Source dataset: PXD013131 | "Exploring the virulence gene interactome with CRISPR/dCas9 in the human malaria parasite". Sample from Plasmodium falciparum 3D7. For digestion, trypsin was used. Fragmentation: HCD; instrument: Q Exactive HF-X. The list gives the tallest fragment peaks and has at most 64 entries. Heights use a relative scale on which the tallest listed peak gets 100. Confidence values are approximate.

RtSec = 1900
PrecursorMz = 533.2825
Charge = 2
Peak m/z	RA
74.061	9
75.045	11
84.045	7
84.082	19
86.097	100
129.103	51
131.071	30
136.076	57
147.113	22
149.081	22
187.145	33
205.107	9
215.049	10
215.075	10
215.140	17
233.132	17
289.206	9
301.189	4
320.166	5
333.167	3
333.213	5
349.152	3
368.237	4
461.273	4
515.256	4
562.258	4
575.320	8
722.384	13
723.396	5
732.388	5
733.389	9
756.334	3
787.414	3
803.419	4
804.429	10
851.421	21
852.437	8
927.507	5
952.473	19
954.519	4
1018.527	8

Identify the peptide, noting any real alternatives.
1. ITEFNQSVK - firm

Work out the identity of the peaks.
imm. T 74.06
imm. E-H2O 84.05
imm. K-NH3 84.08
imm. L/I 86.10
y1-H2O+ 129.10
y1+ 147.11
a2+ 187.15
b2+ 215.14
y3+ 333.21
y4+ 461.27
y5+ 575.32
y6+ 722.38
y7+ 851.42
y8+ 952.47

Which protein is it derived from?
SNARE protein, putative (PF3D7_0530100, Q8I3G6), residues 42 to 50.

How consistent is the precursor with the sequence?
The deviation from the calculated m/z of 533.2824 is +0.2 ppm.